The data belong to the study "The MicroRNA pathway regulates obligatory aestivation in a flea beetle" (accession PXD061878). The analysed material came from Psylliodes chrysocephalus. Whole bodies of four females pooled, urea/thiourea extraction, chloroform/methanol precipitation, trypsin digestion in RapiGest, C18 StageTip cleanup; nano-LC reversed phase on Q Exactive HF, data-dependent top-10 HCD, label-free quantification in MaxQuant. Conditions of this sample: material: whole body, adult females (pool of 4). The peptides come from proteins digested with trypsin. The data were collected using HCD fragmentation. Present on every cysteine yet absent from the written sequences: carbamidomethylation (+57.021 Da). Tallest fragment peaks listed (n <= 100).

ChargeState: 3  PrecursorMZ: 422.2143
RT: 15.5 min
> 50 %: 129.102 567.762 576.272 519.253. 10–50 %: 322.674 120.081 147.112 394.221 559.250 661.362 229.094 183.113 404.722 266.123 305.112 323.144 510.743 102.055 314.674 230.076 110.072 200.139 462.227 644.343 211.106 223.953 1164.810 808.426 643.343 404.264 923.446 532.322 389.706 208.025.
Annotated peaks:
- 102.06: Imm-E
- 120.08: Imm-F
- 129.10: y1-H2O
- 147.11: y1
- 200.14: a2
- 211.11: b2-NH3
- 229.09: NN internal
- 230.08: ND internal
- 322.67: y5-NH3(2+)
- 404.26: y3
- 404.72: y6(2+)
- 462.23: y7(2+)
- 510.74: y8-NH3(2+)
- 519.25: y8(2+)
- 532.32: y4
- 567.76: y9-NH3(2+)
- 576.27: y9(2+)
- 643.34: y5-H2O
- 644.34: y5-NH3
- 661.36: y5
- 808.43: y6
- 923.45: y7
Putative IDs:
1) LNNDFEQTRK (0.99)
Chemical formula: C53H85N17O19
Monoisotopic mass: 1263.6208 Da
Intensity explained: 77%
Cleavages seen: 8 of 9
From protein: Uncharacterized protein (PSYICH_LOCUS3281, A0A9P0CEZ3)
Protein's organism: Psylliodes chrysocephalus
Order not shown by the fragments: T8-R9